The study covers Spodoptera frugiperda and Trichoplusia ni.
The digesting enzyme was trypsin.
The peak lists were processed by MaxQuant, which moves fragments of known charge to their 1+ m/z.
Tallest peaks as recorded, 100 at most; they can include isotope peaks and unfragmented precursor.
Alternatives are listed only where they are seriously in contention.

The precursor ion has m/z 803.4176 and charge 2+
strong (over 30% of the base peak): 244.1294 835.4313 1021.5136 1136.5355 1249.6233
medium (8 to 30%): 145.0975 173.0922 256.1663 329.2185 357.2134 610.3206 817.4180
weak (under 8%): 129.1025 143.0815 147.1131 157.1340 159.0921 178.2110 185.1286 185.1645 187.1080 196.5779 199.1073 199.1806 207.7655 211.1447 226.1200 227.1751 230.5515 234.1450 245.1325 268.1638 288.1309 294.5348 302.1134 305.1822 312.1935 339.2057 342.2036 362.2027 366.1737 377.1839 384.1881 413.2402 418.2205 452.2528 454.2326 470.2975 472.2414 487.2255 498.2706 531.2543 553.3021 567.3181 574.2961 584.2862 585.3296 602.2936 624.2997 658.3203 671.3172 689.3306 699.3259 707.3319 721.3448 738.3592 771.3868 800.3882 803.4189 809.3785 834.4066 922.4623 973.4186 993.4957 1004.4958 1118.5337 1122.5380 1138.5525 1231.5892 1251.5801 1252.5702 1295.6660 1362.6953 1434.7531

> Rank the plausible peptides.
TAALLDWPQGTFASK
Conf.: confident, 99%
Other candidates: nothing close

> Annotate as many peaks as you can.
y1-H2O at 129.1025, int. AA at 143.0815, a2 at 145.0975, y1 at 147.1131, int. AL-CO at 157.1340, immonium W at 159.0921, b2 at 173.0922, int. AL at 185.1286, int. LL-CO at 199.1806, b3-H2O at 226.1200, int. LL at 227.1751, y2 at 234.1450, b3 at 244.1294, b3 M+1 at 245.1325, int. AAL at 256.1663, int. DW at 302.1134, y3 at 305.1822, a4 at 329.2185, b4-H2O at 339.2057, int. LLD at 342.2036, b4 at 357.2134, int. GTFA at 377.1839, int. PQGT at 384.1881, int. ALLD at 413.2402, y8++ at 418.2205, y4 at 452.2528, b5 at 470.2975, int. PQGTF at 531.2543, y5 at 553.3021, b6-H2O at 567.3181, b6 at 585.3296, int. PQGTFA at 602.2936, y6 at 610.3206, p++ at 803.4189, y8-H2O at 817.4180, y8 at 835.4313, y9 at 1021.5136, y10-H2O at 1118.5337, y10 at 1136.5355, y11 at 1249.6233, y12 at 1362.6953

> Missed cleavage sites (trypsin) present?
None were missed.

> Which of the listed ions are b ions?
b2, b3, b4, b5 and b6.

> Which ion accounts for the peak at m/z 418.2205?
For m/z 418.2205, the assignment is y8++: the last 8 residues (PQGTFASK), charge 2+.

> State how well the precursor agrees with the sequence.
By calculation the m/z is 803.4172, which means an error of +0.5 ppm.